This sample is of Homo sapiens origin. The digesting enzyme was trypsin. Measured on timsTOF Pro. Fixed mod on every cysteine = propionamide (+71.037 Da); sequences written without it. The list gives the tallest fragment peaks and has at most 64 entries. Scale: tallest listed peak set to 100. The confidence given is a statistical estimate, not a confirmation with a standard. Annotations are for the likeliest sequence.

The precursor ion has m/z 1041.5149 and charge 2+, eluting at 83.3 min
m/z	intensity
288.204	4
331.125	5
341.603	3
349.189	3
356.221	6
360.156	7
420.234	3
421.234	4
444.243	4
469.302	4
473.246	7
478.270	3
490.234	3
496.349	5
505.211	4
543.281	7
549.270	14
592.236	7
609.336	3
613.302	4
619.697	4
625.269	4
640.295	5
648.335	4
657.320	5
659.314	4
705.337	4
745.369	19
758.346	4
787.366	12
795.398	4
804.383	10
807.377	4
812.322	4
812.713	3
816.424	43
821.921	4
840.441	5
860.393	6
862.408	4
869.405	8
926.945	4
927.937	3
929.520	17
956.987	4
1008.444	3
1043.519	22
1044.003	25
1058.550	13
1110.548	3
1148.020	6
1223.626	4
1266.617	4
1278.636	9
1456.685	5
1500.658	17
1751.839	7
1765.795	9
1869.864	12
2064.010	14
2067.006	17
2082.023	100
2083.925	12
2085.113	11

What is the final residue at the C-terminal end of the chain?
Lysine, symbol K.

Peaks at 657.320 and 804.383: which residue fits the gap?
Measured gap 147.063 versus residue mass 147.068: a match to phenylalanine (F).

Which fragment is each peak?
331.125: internal-SQD
349.189: y3
420.234: y4
543.281: b5
549.270: y5
640.295: b6-NH3
648.335: y6
657.320: b6
787.366: b7-NH3
804.383: b7
816.424: y8
929.520: y9
1058.550: y10
1266.617: b11
1278.636: y12
1765.795: y16-NH3
1869.864: y17
2082.023: p

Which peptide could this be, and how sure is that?
LVSQDNFGYELPAVEAAMK
Confidence: firm, 99%

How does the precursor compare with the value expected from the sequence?
m/z (calc) = 1041.5142; error = +0.6 ppm.

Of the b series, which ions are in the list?
b5, b6, b7 and b11.

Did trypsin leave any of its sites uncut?
Missed cleavages: none.